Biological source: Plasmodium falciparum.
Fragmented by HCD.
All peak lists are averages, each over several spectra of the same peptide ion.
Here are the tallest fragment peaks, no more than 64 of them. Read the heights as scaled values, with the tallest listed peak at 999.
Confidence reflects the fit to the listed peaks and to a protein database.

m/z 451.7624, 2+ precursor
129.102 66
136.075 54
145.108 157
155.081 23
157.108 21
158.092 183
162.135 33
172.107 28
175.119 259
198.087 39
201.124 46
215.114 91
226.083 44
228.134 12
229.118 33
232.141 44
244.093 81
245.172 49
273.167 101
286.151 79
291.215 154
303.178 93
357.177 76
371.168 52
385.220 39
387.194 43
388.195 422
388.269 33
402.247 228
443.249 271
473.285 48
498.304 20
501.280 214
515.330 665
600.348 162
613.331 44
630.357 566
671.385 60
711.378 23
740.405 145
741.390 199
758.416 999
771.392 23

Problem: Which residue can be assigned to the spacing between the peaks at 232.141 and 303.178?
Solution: The spacing of 71.037 matches alanine (A), whose residue mass is 71.037.

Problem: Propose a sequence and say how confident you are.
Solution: [iTRAQ4plex]-QDIVAGR
Estimated probability: 99%

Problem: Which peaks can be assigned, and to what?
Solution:
  175.119 y1
  232.141 y2
  303.178 y3
  402.247 y4
  515.330 y5
  630.357 y6
  273.167 b1
  388.195 b2
  501.280 b3
  600.348 b4
  671.385 b5
  157.108 y1-H2O
  158.092 y1-NH3
  215.114 y2-NH3
  286.151 y3-NH3
  385.220 y4-NH3
  498.304 y5-NH3
  613.331 y6-NH3
  371.168 b2-NH3
  711.378 b6-NH3
  245.172 a1
  473.285 a3
  443.249 p-NH3++
  201.124 internal DI-CO
  228.134 internal VAG
  229.118 internal DI
  145.108 tag ion

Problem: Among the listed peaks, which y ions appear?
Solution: y1, y2, y3, y4, y5 and y6.

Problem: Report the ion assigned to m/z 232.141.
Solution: The identity of the m/z 232.141 peak is y2: the last 2 residues (GR), charge 1+.